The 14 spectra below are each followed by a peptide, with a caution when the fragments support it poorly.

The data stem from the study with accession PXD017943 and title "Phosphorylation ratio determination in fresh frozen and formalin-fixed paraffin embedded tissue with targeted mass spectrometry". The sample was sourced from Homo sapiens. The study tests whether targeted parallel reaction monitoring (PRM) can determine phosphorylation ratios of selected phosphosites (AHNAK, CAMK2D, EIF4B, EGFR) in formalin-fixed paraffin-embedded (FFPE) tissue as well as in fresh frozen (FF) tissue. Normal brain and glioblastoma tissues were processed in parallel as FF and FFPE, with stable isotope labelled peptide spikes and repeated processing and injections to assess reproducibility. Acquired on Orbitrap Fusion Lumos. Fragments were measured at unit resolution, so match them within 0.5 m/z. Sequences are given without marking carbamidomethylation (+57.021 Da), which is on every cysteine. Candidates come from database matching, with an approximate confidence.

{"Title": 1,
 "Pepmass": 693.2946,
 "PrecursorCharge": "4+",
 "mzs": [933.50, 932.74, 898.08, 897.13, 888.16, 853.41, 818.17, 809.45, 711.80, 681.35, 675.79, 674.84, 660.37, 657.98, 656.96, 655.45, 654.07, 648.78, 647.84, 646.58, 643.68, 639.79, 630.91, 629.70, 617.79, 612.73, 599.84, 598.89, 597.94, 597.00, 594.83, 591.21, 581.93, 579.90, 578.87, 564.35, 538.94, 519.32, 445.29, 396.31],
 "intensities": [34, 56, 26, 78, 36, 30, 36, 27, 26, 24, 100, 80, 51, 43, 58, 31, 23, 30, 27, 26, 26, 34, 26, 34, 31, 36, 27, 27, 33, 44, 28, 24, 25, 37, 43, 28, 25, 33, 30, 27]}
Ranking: none found
Precursor neutral mass: 2769.149 Da

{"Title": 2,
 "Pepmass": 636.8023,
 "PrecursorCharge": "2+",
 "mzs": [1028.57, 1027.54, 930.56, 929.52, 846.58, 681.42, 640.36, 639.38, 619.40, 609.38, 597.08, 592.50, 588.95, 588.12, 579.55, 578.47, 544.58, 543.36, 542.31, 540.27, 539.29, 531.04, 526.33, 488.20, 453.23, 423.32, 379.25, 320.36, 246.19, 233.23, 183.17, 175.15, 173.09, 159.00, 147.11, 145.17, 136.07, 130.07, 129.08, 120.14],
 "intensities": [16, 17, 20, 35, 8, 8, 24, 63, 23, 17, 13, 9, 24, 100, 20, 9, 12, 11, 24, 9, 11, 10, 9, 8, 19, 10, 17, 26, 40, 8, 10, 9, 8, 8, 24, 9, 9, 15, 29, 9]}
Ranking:
  DRFS[Phospho]VNLDVK (0.90)
  QFSGDVVLT[Phospho]AR (0.10)
More than one sequence is compatible with the scan.
Modifications: phosphorylation on S4
Theoretical neutral mass: 1271.5911 Da
Bond coverage: 3 of 9
Precursor neutral mass: 1271.590 Da
Order not shown by the fragments: R2-D8
Labelled peaks for the first candidate: y_1 = 147.11, y_2 = 246.19, y_9++ = 579.55, b_8 = 1027.54, y_1-H2O = 129.08, b_4-H3PO4 = 488.20, b_8-H3PO4 = 929.52, prec-H3PO4++ = 588.12, imm. F = 120.14, b_8-H3PO4 13C = 930.56

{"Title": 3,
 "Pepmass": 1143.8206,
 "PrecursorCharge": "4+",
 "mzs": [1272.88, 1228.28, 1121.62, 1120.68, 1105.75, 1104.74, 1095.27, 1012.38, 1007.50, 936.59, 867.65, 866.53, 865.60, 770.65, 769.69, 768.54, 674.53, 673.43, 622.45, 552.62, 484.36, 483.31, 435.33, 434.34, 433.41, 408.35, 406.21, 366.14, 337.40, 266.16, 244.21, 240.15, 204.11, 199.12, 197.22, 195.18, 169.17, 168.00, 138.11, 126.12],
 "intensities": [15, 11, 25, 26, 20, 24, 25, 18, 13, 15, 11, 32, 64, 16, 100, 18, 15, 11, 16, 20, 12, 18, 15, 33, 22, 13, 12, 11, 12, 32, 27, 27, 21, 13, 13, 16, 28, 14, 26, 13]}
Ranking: unknown
Precursor neutral mass: 4571.253 Da

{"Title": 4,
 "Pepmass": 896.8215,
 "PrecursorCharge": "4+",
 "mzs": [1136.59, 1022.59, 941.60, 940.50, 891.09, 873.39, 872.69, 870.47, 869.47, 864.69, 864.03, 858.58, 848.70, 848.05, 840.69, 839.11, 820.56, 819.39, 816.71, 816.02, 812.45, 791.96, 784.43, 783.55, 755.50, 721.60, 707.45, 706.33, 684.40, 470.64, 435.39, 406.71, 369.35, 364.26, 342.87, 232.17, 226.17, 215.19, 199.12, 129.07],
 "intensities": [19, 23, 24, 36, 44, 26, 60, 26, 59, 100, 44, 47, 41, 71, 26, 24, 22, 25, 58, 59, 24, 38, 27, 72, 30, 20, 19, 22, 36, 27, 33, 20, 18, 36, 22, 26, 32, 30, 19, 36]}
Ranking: not identified
Precursor neutral mass: 3583.257 Da

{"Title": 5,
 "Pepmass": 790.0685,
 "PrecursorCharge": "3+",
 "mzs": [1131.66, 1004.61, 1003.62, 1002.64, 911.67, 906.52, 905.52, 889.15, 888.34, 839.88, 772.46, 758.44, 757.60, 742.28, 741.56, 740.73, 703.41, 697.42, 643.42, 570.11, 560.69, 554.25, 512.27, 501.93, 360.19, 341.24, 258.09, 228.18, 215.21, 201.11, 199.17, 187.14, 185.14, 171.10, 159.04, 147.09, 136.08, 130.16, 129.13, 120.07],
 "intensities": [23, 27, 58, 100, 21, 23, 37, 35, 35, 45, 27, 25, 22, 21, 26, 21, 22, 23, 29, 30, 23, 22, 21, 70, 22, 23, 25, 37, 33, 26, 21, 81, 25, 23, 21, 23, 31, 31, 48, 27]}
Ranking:
  TLTGKT[Phospho]ITLEVEPSDTIENVK (0.35)
  TLT[Phospho]GKTITLEVEPSDTIENVK (0.30)
  TLTGKTIT[Phospho]LEVEPSDTIENVK (0.25)
  T[Phospho]LTGKTITLEVEPSDTIENVK (0.05)
The doubt is over which residue is modified.
Precursor neutral mass: 2367.184 Da
Labelled peaks for the first candidate: y_1 = 147.09, y_3 = 360.19, y_6 = 703.41, y_8 = 905.52, y_9 = 1002.64, y_9++ = 501.93, y_10 = 1131.66, b_2 = 215.21, b_10++ = 570.11, y_1-H2O = 129.13, y_2-H2O = 228.18, b_7-H3PO4 = 697.42, b_9-H3PO4 = 911.67, a_2 = 187.14, prec-H3PO4+++ = 757.60, y_8 13C = 906.52, y_9 13C = 1003.62

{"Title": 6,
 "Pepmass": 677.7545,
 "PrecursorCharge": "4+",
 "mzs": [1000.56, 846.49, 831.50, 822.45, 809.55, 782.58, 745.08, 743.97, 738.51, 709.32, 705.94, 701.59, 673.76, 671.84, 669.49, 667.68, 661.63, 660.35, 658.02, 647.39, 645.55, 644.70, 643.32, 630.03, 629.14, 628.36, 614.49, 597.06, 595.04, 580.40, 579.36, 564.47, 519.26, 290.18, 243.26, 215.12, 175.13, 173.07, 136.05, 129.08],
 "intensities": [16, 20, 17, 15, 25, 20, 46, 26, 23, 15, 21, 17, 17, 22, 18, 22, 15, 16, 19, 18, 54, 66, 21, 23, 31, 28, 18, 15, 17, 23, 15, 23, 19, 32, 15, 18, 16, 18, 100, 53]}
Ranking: unassigned
Precursor neutral mass: 2706.989 Da

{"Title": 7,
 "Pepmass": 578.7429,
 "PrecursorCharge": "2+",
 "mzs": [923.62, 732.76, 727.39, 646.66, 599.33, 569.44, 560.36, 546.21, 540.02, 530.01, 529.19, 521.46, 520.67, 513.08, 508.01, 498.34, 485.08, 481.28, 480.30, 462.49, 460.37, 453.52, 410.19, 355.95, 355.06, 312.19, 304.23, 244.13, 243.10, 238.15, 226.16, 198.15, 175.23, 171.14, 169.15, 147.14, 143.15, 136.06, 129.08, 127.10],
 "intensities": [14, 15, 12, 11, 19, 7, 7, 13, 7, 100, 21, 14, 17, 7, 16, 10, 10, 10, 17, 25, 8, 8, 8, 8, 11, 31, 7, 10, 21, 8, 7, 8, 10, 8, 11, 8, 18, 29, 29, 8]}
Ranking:
  YS[Phospho]VQTADHR (0.95)
Modifications: phosphorylation on S2
Theoretical neutral mass: 1155.4710 Da
Bond coverage: 5 of 8
Precursor neutral mass: 1155.471 Da
Order not shown by the fragments: Y1-V3, A6-D7
Labelled peaks: y_1 = 175.23, y_2 = 312.19, y_4 = 498.34, y_5 = 599.33, y_6 = 727.39, y_3-NH3 = 410.19, y_4-H2O = 480.30, b_4-H3PO4 = 460.37, prec-H3PO4++ = 530.01

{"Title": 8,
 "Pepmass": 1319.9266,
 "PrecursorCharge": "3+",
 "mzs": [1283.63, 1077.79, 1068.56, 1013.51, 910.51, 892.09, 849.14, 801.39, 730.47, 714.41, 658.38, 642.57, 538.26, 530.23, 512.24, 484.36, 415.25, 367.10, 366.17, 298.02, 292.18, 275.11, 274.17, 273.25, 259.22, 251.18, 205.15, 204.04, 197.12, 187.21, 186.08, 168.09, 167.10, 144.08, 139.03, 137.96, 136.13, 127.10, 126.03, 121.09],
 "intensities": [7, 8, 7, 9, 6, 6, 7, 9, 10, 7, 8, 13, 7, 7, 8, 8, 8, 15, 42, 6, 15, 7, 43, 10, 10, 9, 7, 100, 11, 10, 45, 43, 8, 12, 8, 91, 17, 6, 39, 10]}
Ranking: none found
Precursor neutral mass: 3956.758 Da

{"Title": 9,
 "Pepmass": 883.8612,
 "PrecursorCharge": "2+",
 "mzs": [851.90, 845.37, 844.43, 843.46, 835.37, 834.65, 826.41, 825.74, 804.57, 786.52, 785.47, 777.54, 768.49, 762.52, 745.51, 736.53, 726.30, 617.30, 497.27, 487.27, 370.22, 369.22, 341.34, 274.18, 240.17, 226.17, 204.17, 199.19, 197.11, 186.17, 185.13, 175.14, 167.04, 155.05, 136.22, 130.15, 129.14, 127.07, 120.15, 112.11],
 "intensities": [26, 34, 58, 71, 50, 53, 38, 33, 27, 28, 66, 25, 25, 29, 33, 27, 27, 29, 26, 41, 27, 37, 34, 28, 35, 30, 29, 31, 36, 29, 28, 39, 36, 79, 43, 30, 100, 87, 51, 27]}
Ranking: not identified
Precursor neutral mass: 1765.708 Da

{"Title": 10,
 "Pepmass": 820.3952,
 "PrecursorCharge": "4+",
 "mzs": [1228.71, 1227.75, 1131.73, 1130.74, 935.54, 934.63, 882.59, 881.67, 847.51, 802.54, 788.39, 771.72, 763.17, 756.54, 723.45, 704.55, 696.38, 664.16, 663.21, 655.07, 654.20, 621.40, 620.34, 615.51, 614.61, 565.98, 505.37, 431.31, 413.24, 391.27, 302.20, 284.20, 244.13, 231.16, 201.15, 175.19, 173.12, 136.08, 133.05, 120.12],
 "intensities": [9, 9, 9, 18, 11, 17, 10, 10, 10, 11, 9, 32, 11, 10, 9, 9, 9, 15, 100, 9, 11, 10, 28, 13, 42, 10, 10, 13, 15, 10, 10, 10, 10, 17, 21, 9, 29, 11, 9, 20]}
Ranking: no reliable match
Precursor neutral mass: 3277.552 Da

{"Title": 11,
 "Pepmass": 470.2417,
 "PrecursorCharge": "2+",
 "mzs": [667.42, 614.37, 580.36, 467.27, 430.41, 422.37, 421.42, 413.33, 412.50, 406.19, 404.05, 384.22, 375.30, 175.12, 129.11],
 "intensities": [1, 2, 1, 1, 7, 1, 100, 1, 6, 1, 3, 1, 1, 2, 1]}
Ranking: no peptide assigned
Precursor neutral mass: 938.469 Da

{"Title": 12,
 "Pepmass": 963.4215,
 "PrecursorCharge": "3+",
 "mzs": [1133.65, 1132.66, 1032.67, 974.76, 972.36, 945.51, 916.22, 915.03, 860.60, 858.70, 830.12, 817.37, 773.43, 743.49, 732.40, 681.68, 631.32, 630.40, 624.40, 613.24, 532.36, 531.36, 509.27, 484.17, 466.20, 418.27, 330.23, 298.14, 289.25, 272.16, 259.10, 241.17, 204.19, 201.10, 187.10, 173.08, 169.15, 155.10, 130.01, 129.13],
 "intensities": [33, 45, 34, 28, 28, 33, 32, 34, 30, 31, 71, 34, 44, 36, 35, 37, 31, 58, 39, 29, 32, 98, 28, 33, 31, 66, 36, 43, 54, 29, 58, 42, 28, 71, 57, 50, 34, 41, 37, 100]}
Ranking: unassigned
Precursor neutral mass: 2887.243 Da

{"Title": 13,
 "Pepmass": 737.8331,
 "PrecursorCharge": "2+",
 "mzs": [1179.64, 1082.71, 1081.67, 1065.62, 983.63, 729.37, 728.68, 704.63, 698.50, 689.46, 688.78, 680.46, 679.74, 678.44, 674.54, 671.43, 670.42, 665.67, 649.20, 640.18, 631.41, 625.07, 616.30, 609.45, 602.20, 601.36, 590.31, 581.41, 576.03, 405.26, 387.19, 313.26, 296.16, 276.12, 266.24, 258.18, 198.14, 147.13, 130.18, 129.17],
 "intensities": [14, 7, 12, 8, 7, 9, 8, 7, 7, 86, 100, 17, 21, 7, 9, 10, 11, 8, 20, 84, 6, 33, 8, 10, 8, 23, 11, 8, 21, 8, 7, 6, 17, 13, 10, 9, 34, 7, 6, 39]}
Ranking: unidentified
Precursor neutral mass: 1473.652 Da

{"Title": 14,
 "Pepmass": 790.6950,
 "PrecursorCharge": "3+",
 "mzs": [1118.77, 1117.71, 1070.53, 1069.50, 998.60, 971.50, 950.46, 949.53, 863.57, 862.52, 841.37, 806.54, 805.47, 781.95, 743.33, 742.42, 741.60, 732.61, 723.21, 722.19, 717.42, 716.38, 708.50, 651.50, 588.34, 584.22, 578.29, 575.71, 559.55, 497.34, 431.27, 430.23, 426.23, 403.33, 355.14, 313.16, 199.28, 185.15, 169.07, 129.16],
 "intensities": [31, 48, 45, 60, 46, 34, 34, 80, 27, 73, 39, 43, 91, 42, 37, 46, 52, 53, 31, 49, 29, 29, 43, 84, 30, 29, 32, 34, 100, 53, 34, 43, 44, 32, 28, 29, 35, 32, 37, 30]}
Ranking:
  SRS[Phospho]PS[Phospho]PSPLPSPASGPGPGAPGPR (0.45)
  SRS[Phospho]PSPS[Phospho]PLPSPASGPGPGAPGPR (0.35)
  S[Phospho]RSPS[Phospho]PSPLPSPASGPGPGAPGPR (0.05)
  S[Phospho]RSPSPS[Phospho]PLPSPASGPGPGAPGPR (0.05)
The doubt is over which residue is modified.
Precursor neutral mass: 2369.063 Da
Labelled peaks for the first candidate: y_4 = 426.23, y_5 = 497.34, y_8 = 708.50, y_8++ = 355.14, y_9 = 805.47, y_9++ = 403.33, y_10 = 862.52, y_11 = 949.53, y_13 = 1117.71, y_13++ = 559.55, b_9 = 1069.50, b_10++ = 584.22, b_3-H3PO4 = 313.16, b_7-H2O = 841.37, b_9-H3PO4 = 971.50, b_11-H3PO4++ = 578.29, y_7 or y_15++ = 651.50, y_9 13C = 806.54, y_10 13C = 863.57, y_11 13C = 950.46, b_9 13C = 1070.53, y_13 13C = 1118.77